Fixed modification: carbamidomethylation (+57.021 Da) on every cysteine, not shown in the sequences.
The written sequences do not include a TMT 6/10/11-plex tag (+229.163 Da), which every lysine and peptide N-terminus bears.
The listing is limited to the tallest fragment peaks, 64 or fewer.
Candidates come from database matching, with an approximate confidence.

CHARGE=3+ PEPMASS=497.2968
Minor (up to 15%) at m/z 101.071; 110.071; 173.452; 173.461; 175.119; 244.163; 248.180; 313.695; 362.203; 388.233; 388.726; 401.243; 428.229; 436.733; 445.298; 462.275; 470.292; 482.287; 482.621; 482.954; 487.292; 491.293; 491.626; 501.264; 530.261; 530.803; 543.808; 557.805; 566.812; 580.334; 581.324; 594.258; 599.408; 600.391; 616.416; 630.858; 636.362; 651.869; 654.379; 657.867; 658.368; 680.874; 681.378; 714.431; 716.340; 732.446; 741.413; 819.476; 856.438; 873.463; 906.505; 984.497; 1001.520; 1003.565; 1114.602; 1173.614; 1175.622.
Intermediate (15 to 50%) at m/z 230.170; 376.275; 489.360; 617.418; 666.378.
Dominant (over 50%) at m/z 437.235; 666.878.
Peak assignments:
- 101.071: Imm-Q
- 230.170: tag ion
- 244.163: b2++
- 376.275: y1
- 428.229: b6-H2O++
- 437.235: b6++
- 470.292: b2-NH3
- 489.360: y2
- 491.293: parent-H2O+++
- 491.626: parent-H2O+++ M+1
- 501.264: b7++
- 557.805: b8++
- 580.334: y8++
- 599.408: y3-H2O
- 600.391: y3-NH3
- 617.418: y3
- 654.379: b4-NH3
- 714.431: y4-H2O
- 732.446: y4
- 741.413: b5-NH3
- 819.476: y5
- 856.438: b6-NH3
- 873.463: b6
- 906.505: y6
- 984.497: b7-NH3
- 1001.520: b7
- 1003.565: y7
- 1114.602: b8
Proposed sequence: TRPSSDQLK (99%)
Elemental formula: C58[13C]8H114N16[15N]2O20 | Matched intensity: 55% | Cleavages seen: 8 of 8 | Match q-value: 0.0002 | Precursor neutral mass: 1488.869 Da | Order not fixed by the main ion series: none

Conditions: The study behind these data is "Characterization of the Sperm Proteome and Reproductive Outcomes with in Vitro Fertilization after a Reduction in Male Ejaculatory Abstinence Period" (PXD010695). Taxon: Homo sapiens. Recorded for this sample: material: sperm from semen; clinical group: normal. Digestion protease: trypsin. Recorded with HCD fragmentation (instrument: Orbitrap Fusion).